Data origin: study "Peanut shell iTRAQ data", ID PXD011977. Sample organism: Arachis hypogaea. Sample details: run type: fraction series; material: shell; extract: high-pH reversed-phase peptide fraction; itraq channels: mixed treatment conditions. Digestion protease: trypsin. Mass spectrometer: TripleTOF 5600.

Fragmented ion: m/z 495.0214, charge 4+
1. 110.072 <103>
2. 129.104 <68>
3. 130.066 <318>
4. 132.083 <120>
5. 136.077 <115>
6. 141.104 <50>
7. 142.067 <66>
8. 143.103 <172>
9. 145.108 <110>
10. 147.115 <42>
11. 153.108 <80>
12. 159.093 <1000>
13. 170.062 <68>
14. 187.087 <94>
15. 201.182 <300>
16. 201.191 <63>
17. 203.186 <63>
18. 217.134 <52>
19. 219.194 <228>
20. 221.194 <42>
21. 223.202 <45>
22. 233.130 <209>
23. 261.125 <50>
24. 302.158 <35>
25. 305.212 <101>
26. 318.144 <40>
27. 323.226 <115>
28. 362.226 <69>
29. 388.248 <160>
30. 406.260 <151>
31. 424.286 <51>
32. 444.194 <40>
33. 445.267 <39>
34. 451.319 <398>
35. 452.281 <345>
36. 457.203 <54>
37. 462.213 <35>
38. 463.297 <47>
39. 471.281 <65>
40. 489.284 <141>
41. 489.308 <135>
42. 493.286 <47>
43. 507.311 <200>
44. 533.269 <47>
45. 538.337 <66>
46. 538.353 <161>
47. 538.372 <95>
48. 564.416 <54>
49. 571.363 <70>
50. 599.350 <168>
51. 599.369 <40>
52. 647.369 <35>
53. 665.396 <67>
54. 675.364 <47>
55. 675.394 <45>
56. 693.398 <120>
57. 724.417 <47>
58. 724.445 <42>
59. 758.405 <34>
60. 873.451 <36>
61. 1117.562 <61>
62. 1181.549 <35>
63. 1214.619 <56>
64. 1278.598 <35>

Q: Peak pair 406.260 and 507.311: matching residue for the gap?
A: The gap comes to 101.051. The residue that fits is threonine (T), residue mass 101.048.

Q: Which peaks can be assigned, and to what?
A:
159.093  imm W
451.319  y1
507.311  b2
538.353  y2
406.260  b1
693.398  b3
136.077  imm Y
305.212  cleaved tag
665.396  a3
318.144  PYG internal

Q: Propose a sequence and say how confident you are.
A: (+304.21)-TTWPYGSGVWSK(+304.21)
Chance of being right: 99%

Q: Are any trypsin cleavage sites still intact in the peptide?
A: No missed sites.

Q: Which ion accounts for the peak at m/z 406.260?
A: m/z 406.260 corresponds to b1, i.e. the first residue (T), charge 1+.

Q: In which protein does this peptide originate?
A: threonine synthase (Ahy_B08g094345, A0A444Y8N8), residues 131 to 142.

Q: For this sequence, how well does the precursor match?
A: The deviation from the calculated m/z of 495.0227 is -2.6 ppm.